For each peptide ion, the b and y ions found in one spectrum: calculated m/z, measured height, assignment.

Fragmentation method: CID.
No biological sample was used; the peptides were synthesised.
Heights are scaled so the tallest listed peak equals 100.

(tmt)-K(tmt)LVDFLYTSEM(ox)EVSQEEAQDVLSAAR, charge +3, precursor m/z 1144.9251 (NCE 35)
404.225 13 y4
457.807 13 b4^2
517.309 16 y5
531.342 3 b5^2
587.428 2 b1
587.884 8 b6^2
616.378 9 y6
669.415 10 b7^2
700.512 1 b2
719.939 6 b8^2
731.405 20 y7
763.455 2 b9^2
799.581 3 b3
827.976 14 b10^2
859.463 16 y8
889.915 1 y16^2
901.494 9 b11^2
914.608 11 b4
930.500 28 y9
966.015 55 b12^2
997.952 1 y18^2
1015.550 100 b13^2
1048.476 2 y19^2
1059.066 3 b14^2
1059.543 51 y10
1061.676 4 b5
1123.095 11 b15^2
1174.760 8 b6
1187.616 36 b16^2
1188.585 31 y11
1252.138 25 b17^2
1287.656 16 b18^2
1316.644 14 y12
1317.597 6 y23^2
1337.823 12 b7
1351.685 20 b19^2
1403.676 64 y13
1409.199 17 b20^2
1438.871 6 b8
1458.733 30 b21^2
1502.745 13 y14
1515.275 43 b22^2
1525.903 3 b9
1558.791 10 b23^2
1594.310 21 b24^2
1629.828 31 b25^2
1631.787 7 y15
1654.946 6 b10
1778.823 5 y16
1801.981 1 b11
1907.865 2 y17
1931.024 2 b12
1994.897 3 y18

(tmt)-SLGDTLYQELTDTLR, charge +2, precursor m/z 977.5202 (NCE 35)
317.202 8 b1
389.251 27 y3
430.286 11 b2
487.308 10 b3
504.278 6 y4
602.335 100 b4
605.325 11 y5
626.333 1 y10^2
703.382 21 b5
718.409 21 y6
734.370 6 y12^2
762.881 2 y13^2
816.466 30 b6
847.452 14 y7
979.530 6 b7
1107.588 17 b8
1138.574 28 y9
1236.631 21 b9
1251.658 10 y10
1349.715 16 b10
1352.706 100 y11
1450.763 8 b11
1467.733 5 y12
1524.754 17 y13
1565.790 35 b12
1637.838 10 y14
1666.837 1 b13
1779.921 4 b14

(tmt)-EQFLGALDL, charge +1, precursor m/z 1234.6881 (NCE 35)
359.213 2 b1
487.271 10 b2
634.340 20 b3
747.424 29 b4
748.424 2 y7
804.445 24 b5
875.482 52 b6
876.483 3 y8
988.567 45 b7
1103.593 100 b8

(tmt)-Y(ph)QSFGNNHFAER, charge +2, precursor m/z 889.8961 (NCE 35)
304.162 17 y2
375.199 22 y3
387.188 3 y6^2
444.210 7 y7^2
472.720 4 y8^2
473.200 36 b1
522.267 57 y4
546.255 2 y9^2
589.771 35 y10^2
601.258 39 b2
629.266 25 b8^2
653.800 8 y11^2
659.326 78 y5
688.290 36 b3
702.800 27 b9^2
738.319 26 b10^2
773.369 56 y6
802.840 45 b11^2
835.359 100 b4
892.380 5 b5
944.433 84 y8
1006.423 60 b6
1091.502 59 y9
1120.466 55 b7
1178.534 48 y10
1257.525 46 b8
1306.592 44 y11
1404.594 36 b9
1475.631 20 b10
1604.673 82 b11

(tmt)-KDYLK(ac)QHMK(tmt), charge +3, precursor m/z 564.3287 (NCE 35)
188.642 4 y1^2
254.162 2 y2^2
318.681 4 b3^2
322.691 21 y3^2
358.265 3 b1
375.223 11 b4^2
376.276 100 y1
386.720 6 y4^2
460.276 22 b5^2
471.773 23 y5^2
473.292 61 b2
507.316 81 y2
524.305 15 b6^2
528.315 26 y6^2
592.835 41 b7^2
609.847 88 y7^2
636.355 20 b3
644.375 68 y3
658.355 40 b8^2
667.360 16 y8^2
749.440 28 b4
772.434 19 y4
919.545 17 b5
942.539 5 y5
1047.604 17 b6

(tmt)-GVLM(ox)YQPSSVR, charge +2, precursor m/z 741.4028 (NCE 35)
274.187 3 y2
287.192 24 b1
361.219 6 y3
386.260 62 b2
448.251 4 y4
492.234 3 y8^2
499.344 57 b3
545.304 71 y5
548.776 2 y9^2
598.311 2 y10^2
646.380 35 b4
673.363 25 y6
809.443 22 b5
836.426 42 y7
937.501 100 b6
983.461 20 y8
1034.554 7 b7
1096.546 33 y9
1121.586 6 b8
1195.614 6 y10
1208.618 7 b9
1307.687 19 b10

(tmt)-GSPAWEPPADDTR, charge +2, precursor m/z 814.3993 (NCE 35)
276.167 37 y2
287.192 3 b1
374.224 13 b2
391.194 8 y3
506.221 1 y4
542.314 9 b4
543.746 2 y9^2
577.258 1 y5
579.265 2 y10^2
627.791 3 y11^2
671.307 20 y12^2
674.310 3 y6
728.393 19 b5
771.363 88 y7
857.435 100 b6
900.406 11 y8
954.488 4 b7
1086.485 7 y9
1122.578 2 b9
1157.522 3 y10
1237.605 14 b10
1254.575 15 y11
1341.607 2 y12
1352.632 48 b11
1453.680 3 b12

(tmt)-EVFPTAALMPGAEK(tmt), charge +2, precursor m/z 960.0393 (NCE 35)
359.213 24 b1
376.276 16 y1
458.281 35 b2
487.781 1 y7^2
505.318 6 y2
576.355 4 y3
605.350 53 b3
633.377 5 y4
702.402 3 b4
730.430 100 y5
731.402 72 y12^2
803.450 7 b5
861.470 20 y6
874.487 12 b6
945.524 13 b7
974.554 10 y7
1045.591 11 y8
1058.608 23 b8
1116.628 5 y9
1189.649 27 b9
1217.676 3 y10
1314.729 32 y11
1414.760 1 b12
1461.797 6 y12
1543.803 2 b13
1560.866 2 y13

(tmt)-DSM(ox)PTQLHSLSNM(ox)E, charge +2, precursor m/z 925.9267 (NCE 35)
345.197 33 b1
432.229 8 b2
496.171 17 y4
578.287 17 b8^2
579.265 42 b3
609.255 17 y5
621.803 33 b9^2
678.345 25 b10^2
696.287 25 y6
721.861 25 b11^2
777.365 17 b5
778.882 58 b12^2
833.346 58 y7
852.400 100 b13^2
905.424 33 b6
946.430 17 y8
1018.508 67 b7
1155.567 75 b8
1242.599 17 b9
1272.589 25 y11
1355.683 25 b10
1442.715 17 b11
1506.656 17 y13